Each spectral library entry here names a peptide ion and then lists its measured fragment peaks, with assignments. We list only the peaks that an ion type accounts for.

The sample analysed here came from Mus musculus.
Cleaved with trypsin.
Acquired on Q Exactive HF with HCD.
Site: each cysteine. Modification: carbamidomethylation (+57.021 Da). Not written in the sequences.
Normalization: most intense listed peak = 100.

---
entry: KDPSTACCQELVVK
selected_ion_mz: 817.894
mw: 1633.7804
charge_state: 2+
mzs: [1391.66, 1389.62, 1294.61, 1290.54, 1207.58, 1177.47, 1106.52, 1035.49, 696.34, 589.23, 246.18, 244.13, 226.12, 147.11, 130.09, 129.10]
intensities: [46, 19, 20, 27, 22, 20, 29, 27, 75, 18, 50, 27, 47, 55, 30, 100]
ion: ["y12", "b12", "y11", "b11", "y10", "b10", "y9", "y8", "y12++", "b10++", "y2", "b2", "b2-H2O", "y1", "y1-NH3", "y1-H2O"]
Estimated probability: 99%

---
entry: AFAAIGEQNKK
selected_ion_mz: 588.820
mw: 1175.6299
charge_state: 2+
mzs: [958.53, 887.49, 816.45, 703.37, 686.35, 646.35, 444.25, 408.73, 389.25, 372.22, 361.19, 333.19, 290.15, 256.16, 243.15, 219.11, 191.12, 147.11, 143.08, 130.09, 129.10, 120.08]
intensities: [32, 23, 28, 59, 7, 5, 4, 5, 14, 6, 18, 7, 90, 5, 7, 88, 100, 69, 4, 42, 89, 73]
ion: ["y9", "y8", "y7", "y6", "y6-NH3", "y5", "y8++", "y7++", "y3", "y3-NH3", "b4", "a4", "b3", "int. AAI", "int. NK", "b2", "a2", "y1", "int. AA", "y1-NH3", "y1-H2O", "imm(F)"]
Estimated probability: 99%

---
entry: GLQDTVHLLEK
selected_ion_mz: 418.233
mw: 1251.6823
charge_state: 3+
mzs: [839.49, 639.38, 533.28, 532.79, 502.32, 493.28, 389.24, 364.23, 350.22, 338.18, 320.20, 276.15, 258.14, 171.11, 147.11, 143.12, 130.09, 129.10]
intensities: [5, 17, 13, 6, 12, 6, 20, 5, 4, 6, 6, 16, 24, 12, 37, 100, 30, 40]
ion: ["y7", "y5", "y9-NH3++", "y9-H2O++", "y4", "int. HLLE", "y3", "int. HLL", "int. VHL", "int. TVH", "y5++", "y2", "y2-H2O", "b2", "y1", "a2", "y1-NH3", "y1-H2O"]
Estimated probability: 99%

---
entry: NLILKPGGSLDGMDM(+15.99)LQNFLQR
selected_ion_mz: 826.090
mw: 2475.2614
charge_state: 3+
mzs: [1180.59, 1116.58, 1001.55, 947.93, 918.51, 915.94, 805.43, 677.37, 563.33, 527.24, 454.30, 416.26, 341.22, 313.22, 303.18, 263.07, 242.19, 242.15, 228.13, 227.17, 212.10, 201.12, 200.14, 199.18, 183.11, 175.12, 173.13, 155.08, 120.08]
intensities: [13, 5, 6, 5, 27, 7, 55, 49, 19, 17, 7, 23, 72, 12, 28, 6, 12, 7, 68, 13, 76, 6, 100, 17, 18, 48, 11, 14, 22]
ion: ["y9", "y9-CH4SO", "y8-CH4SO", "y17++", "y7", "y17-CH4SO++", "y6", "y5", "y4", "int. PGGSLD", "b4", "y3", "b3", "a3", "y2", "int. DM(+15.99)", "int. LK", "int. LQ", "b2", "int. LI", "int. PGG", "int. SL", "a2", "int. LI-CO", "int. SL-H2O", "y1", "int. SL-CO", "int. PG", "imm(F)"]
Estimated probability: 90%
Alternatives: NLILKPGGSLDGM(+15.99)DMLQNFLQR (10%)